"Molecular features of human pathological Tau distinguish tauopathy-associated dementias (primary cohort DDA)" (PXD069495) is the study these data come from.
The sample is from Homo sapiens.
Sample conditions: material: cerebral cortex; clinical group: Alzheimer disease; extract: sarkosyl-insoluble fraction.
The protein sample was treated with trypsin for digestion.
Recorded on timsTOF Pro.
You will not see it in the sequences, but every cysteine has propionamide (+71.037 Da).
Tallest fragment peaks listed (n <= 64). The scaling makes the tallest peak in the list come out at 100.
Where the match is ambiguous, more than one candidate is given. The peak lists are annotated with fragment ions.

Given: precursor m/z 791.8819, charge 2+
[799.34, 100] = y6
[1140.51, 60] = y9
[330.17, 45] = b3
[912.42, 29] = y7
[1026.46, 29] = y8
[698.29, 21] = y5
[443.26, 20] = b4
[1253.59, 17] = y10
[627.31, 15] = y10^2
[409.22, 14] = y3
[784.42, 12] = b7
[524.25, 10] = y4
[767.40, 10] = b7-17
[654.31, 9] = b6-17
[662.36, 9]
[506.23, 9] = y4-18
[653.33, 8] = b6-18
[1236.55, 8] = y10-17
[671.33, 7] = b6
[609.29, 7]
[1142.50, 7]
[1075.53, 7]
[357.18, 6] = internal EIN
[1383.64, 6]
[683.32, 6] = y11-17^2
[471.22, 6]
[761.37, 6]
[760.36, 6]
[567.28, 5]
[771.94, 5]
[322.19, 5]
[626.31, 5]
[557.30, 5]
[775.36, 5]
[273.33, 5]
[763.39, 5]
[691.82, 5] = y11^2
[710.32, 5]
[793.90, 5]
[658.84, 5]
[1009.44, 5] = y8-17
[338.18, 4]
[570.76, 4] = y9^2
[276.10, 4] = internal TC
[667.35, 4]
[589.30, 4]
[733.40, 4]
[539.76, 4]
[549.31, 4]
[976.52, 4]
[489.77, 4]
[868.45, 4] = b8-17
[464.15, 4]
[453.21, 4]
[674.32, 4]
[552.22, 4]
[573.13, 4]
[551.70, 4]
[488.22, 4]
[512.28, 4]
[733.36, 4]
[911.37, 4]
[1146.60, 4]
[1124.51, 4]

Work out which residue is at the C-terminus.
R (arginine).

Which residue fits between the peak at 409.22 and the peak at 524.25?
For a gap of 115.03, the match is aspartate (D), with residue mass 115.03.

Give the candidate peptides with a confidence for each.
1. SIEINNITCDSFR (0.99)

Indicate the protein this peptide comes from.
Phytanoyl-CoA hydroxylase-interacting protein (PHYHIP, Q92561), residues 9 to 21.